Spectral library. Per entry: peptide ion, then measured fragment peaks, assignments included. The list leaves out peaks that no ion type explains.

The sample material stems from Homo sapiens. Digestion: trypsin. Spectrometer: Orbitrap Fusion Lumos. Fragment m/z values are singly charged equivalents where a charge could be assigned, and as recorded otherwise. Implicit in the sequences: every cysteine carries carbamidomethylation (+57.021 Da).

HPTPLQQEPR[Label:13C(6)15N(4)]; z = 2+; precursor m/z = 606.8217
110.071	11	imm(H)
185.128	7	y1
235.119	27	b2
282.181	13	y2
489.768	4	y8^2
877.479	44	y7
931.463	5	b8
960.514	15	y8-H2O
978.528	24	y8
1057.577	4	y9-H2O
1075.580	43	y9
1212.631	100	p
Certainty: firm, 99%

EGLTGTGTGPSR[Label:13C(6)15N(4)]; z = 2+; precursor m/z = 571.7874
185.127	7	y1
187.071	16	b2
254.149	7	y2-H2O
300.155	10	b3
334.174	4	y7-H2O^2
383.192	15	b4-H2O
401.204	5	b4
413.209	14	y9-H2O^2
426.233	15	y4
527.283	15	y5
562.782	6	p-H2O^2
584.303	47	y6
724.363	6	y8-H2O
742.372	76	y8
825.413	12	y9-H2O
843.420	100	y9
956.507	6	y10
1013.529	5	y11
Certainty: firm, 99%

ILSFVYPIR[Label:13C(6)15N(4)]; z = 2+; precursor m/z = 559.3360
120.081	8	imm(F)
136.076	5	imm(Y)
185.128	6	y1
199.180	29	a2
201.123	3	int(LS)
227.175	18	b2
395.265	4	y3
657.395	16	y5
804.464	10	y6
891.496	100	y7
1004.583	8	y8
Certainty: firm, 99%